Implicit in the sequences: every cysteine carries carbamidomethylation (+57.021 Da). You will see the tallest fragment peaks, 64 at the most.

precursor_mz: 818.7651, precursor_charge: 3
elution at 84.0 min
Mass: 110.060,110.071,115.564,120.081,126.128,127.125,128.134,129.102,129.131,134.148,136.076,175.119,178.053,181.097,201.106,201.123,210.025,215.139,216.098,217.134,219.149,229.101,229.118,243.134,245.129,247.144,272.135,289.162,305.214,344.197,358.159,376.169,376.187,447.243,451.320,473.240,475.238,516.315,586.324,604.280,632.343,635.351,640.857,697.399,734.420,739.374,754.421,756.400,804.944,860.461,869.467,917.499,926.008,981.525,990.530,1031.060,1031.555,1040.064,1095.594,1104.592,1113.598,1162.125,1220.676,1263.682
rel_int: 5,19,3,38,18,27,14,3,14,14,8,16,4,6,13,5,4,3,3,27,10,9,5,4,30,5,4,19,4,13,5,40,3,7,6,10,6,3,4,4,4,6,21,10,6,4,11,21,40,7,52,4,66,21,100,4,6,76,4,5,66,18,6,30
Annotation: 175.119 -> y1 | 289.162 -> y2 | 756.400 -> y7 | 640.857 -> y12²⁺ | 697.399 -> y13²⁺ | 754.421 -> y14²⁺ | 804.944 -> y15²⁺ | 926.008 -> y17²⁺ | 990.530 -> y18²⁺ | 1040.064 -> y19²⁺ | 1113.598 -> y20²⁺ | 1162.125 -> y21²⁺ | 229.101 -> b2 | 376.169 -> b3 | 475.238 -> b4 | 604.280 -> b5 | 272.135 -> y2-NH3 | 739.374 -> y7-NH3 | 1095.594 -> y10-NH3 | 1263.682 -> y12-NH3 | 632.343 -> y12-NH3²⁺ | 860.461 -> y16-H2O²⁺ | 917.499 -> y17-NH3²⁺ | 981.525 -> y18-H2O²⁺ | 1031.060 -> y19-H2O²⁺ | 1031.555 -> y19-NH3²⁺ | 1104.592 -> y20-H2O²⁺ | 358.159 -> b3-H2O | 201.106 -> a2 | 447.243 -> a4 | 201.123 -> int VE-CO | 215.139 -> int EL-CO | 216.098 -> int TN | 217.134 -> int PF-CO | 219.149 -> int FV-CO | 229.118 -> int VE | 243.134 -> int EL | 245.129 -> int PF | 247.144 -> int FV | 344.197 -> int PFV | 376.187 -> int FVE | 473.240 -> int PFVE | 586.324 -> int PFVEL | 120.081 -> Imm-F
Proposed peptide: MPFVELETNLPASRIPAGLENR, probability 99%
Modified residues: none; Precursor error: -0.1 ppm; Share of listed intensity explained: 78%; Species: Mus musculus; Neutral mass: 2453.273 Da

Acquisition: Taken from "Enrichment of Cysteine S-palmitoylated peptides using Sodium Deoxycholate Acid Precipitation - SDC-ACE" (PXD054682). Species listed for the study: Acyrthosiphon pisum and Mus musculus. Proteins were subjected to digestion with trypsin. Fragmented by HCD.